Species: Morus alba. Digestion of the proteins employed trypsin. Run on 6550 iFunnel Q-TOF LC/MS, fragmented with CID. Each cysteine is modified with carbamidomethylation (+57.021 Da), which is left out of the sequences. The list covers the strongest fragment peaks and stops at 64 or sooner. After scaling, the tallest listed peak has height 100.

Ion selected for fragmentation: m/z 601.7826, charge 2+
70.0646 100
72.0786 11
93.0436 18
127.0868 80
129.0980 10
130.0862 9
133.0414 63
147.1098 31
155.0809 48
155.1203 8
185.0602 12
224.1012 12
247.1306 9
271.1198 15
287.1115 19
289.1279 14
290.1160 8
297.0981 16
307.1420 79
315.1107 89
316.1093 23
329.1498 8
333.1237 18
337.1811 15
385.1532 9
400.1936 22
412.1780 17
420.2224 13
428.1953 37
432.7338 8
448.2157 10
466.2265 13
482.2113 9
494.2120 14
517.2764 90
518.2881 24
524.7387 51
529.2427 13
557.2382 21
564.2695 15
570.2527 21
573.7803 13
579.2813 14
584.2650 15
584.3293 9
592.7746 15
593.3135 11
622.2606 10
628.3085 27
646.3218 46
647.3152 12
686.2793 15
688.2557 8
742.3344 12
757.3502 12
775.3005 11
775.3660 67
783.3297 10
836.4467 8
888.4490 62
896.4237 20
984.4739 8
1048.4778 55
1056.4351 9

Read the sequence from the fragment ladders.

Taking the precursor at m/z 601.7826 with its charge of 2+, we get a neutral mass of 1201.551 Da.

The y ions, taken from the C-terminus, build up from water plus a proton (19.018):
y2 307.1420: +288.1242 = possibly C(+57.02) + K (order not shown)
y3 420.2224: +113.0804 = L/I
y4 517.2764: +97.0540 = P
y5 646.3218: +129.0454 = E
y6 775.3660: +129.0442 = E
y7 888.4490: +113.0830 = L/I
y8 1048.4778: +160.0288 = C(+57.02)
Last y -> MH+ (whole peptide): 154.08 = possibly G + P (order not shown)

With a proton (1.007) as the starting point, the b ladder from the N-terminus reads:
b2 155.0809: +154.0736 = possibly G + P (order not shown)
b3 315.1107: +160.0298 = C(+57.02)
b4 428.1953: +113.0846 = L/I
b5 557.2382: +129.0429 = E
b6 686.2793: +129.0411 = E
b7 783.3297: +97.0504 = P
b8 896.4237: +113.0940 = L/I
b9 1056.4351: +160.0114 = C(+57.02)
From the final b ion to the whole peptide (MH+ minus water): 128.11 = K

Combined: {154.0736}CLEEPLCK. These steps give only the mass of each gap. I and L are not distinguished.

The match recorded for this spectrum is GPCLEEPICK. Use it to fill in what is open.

154.0736 = GP (calculated 154.074)
Total: 1201.547 Da calculated, 1201.551 Da from the precursor.

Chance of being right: 99%
Ion assignments:
  70.0646 P immonium
  127.0868 a2
  130.0862 y1-NH3
  133.0414 C(cam) immonium
  155.0809 b2
  290.1160 y2-NH3
  297.0981 b3-H2O
  307.1420 y2
  315.1107 b3
  420.2224 y3
  428.1953 b4
  517.2764 y4
  524.7387 y8^2
  529.2427 a5
  557.2382 b5
  564.2695 y9-H2O^2
  592.7746 p-H2O^2
  628.3085 y5-H2O
  646.3218 y5
  686.2793 b6
  757.3502 y6-H2O
  775.3660 y6
  783.3297 b7
  888.4490 y7
  896.4237 b8
  1048.4778 y8
  1056.4351 b9